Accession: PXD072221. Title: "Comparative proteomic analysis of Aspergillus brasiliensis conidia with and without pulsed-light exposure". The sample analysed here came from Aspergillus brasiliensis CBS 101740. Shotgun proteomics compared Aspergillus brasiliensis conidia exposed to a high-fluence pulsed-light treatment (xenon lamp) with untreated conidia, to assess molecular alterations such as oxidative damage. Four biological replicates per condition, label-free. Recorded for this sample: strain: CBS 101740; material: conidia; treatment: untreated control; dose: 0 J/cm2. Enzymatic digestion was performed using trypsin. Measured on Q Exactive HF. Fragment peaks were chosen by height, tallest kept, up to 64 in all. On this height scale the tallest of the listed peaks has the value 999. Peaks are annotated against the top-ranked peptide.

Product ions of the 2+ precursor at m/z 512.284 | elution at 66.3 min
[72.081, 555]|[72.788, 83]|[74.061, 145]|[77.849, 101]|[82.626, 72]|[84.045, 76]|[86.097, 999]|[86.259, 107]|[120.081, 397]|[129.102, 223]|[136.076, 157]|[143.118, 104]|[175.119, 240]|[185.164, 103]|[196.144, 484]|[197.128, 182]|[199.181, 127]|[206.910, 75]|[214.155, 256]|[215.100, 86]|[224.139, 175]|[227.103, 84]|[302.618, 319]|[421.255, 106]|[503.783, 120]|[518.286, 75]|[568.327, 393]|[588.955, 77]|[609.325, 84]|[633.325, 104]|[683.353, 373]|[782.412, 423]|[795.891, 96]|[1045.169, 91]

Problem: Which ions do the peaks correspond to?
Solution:
175.12  y1 +R
421.26  y3 +FV
568.33  y4 +F
683.35  y5 +D
782.41  y6 +V
224.14  b2-H2O
214.16  a2
215.10  internal-VD
72.08  imm V
84.05  imm Q-NH3
86.10  imm L/I
120.08  imm F

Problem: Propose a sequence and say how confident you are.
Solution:
- QIVDFFVR (firm)

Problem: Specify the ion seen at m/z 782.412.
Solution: Identity of m/z 782.412: y6 - the last 6 residues (VDFFVR), charge 1+.

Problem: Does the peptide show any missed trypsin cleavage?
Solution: Count: 0.

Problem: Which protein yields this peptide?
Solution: Malic enzyme (ASPBRDRAFT_135941, A0A1L9U6Y8), residues 378 to 385.

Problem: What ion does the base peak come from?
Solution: m/z: 86.097 | Ion: imm L/I | Description: the immonium ion of leucine or isoleucine